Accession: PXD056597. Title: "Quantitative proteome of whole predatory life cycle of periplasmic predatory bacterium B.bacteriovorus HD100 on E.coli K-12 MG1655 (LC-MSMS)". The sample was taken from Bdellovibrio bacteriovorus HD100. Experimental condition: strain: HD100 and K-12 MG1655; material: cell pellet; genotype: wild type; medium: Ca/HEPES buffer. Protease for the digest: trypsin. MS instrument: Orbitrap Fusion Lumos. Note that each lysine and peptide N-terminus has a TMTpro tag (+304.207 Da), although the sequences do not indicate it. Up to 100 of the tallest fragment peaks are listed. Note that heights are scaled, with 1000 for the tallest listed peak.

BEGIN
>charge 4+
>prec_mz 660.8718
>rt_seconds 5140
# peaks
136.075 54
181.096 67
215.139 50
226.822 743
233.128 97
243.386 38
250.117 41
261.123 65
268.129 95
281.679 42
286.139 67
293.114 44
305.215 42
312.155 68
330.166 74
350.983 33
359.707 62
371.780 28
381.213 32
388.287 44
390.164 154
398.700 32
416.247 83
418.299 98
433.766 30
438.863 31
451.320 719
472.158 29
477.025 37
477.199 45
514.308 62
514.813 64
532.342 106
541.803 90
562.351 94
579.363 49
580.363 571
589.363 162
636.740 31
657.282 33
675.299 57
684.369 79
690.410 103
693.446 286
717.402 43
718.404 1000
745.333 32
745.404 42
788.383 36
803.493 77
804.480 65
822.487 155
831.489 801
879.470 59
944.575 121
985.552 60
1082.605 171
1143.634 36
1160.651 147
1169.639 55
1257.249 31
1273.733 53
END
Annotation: 136.075 is imm(Y); 215.139 is IT internal; 233.128 is PY-CO internal; 261.123 is PY internal; 268.129 is PTS-H2O internal; 281.679 is y2-H2O²⁺; 286.139 is PTS internal; 293.114 is YE internal; 305.215 is cleaved tag; 312.155 is ITD-H2O internal; 330.166 is ITD internal; 390.164 is PYE internal; 418.299 is b1; 451.320 is y1; 477.199 is SPYE internal; 532.342 is b2; 541.803 is y6²⁺; 562.351 is y2-H2O; 580.363 is y2; 589.363 is b3; 675.299 is PTSPYE internal; 684.369 is y9²⁺; 690.410 is a4; 693.446 is y3; 718.404 is b4; 803.493 is a5; 804.480 is y4-H2O; 822.487 is y4; 831.489 is b5; 944.575 is b6; 985.552 is y5; 1082.605 is y6; 1160.651 is b8; 1169.639 is y7; 1273.733 is b9
Potential peptides:
1) LNGEIITDLPTSPYELEK (prob. 0.99)
Molecular formula: C107[13C]14H196N22[15N]4O38 | Calculated monoisotopic mass: 2639.4555 Da | Error: +1.0 ppm | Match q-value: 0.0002 | Protein match: Adenylosuccinate synthetase (purA, Q6MN06) | Position in protein: 351-368 | Organism: Bdellovibrio bacteriovorus | Precursor neutral mass: 2639.458 Da